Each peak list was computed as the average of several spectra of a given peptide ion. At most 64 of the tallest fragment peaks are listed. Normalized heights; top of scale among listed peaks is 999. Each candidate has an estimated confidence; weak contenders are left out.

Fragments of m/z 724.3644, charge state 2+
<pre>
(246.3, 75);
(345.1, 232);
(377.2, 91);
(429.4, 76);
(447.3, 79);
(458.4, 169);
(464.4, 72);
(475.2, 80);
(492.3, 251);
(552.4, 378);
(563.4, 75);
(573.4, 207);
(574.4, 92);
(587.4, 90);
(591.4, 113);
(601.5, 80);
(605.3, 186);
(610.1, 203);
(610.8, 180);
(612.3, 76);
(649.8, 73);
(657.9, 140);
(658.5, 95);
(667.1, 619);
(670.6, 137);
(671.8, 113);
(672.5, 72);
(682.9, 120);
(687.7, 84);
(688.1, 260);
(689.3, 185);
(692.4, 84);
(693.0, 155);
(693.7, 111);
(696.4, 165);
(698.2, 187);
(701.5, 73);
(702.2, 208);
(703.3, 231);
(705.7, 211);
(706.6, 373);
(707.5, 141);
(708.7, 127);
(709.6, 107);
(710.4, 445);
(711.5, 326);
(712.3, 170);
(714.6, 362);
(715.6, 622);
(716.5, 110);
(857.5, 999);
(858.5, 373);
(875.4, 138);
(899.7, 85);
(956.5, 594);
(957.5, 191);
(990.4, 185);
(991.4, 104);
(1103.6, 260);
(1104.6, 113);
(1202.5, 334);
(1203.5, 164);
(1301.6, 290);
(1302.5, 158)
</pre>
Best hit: DNDFVFHDLVVK 99%
Modifications: none; Elemental formula: C67H98N16O20; Theoretical neutral mass: 1446.7143 Da; Intensity explained: 58%; From protein: Vacuolar protein-sorting protein bro1 (bro1, O13783); Position in protein: 326-337; Taxon: Schizosaccharomyces pombe; Residues the ladder does not order: L9-V10
Interpreted peaks: y2 = 246.3 | b3 = 345.1 | y4 = 458.4 | b4-NH3 = 475.2 | b4 = 492.3 | y9++ or b9++ = 552.4 | a5 = 563.4 | y5 = 573.4 | y5 13C = 574.4 | y10++ = 610.1 | y11++ = 667.1 | y6-H2O = 692.4 | y6 = 710.4 | p-H2O++ = 715.6 | y7 = 857.5 | y7 13C = 858.5 | b7 = 875.4 | y8 = 956.5 | y8 13C = 957.5 | b8 = 990.4 | b8 13C = 991.4 | y9 = 1103.6 | y9 13C = 1104.6 | b10 = 1202.5 | b10 13C = 1203.5 | b11 = 1301.6 | b11 13C = 1302.5

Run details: The sample was taken from Schizosaccharomyces pombe. These are CID spectra. MS2 resolution: low (0.5 m/z tolerance).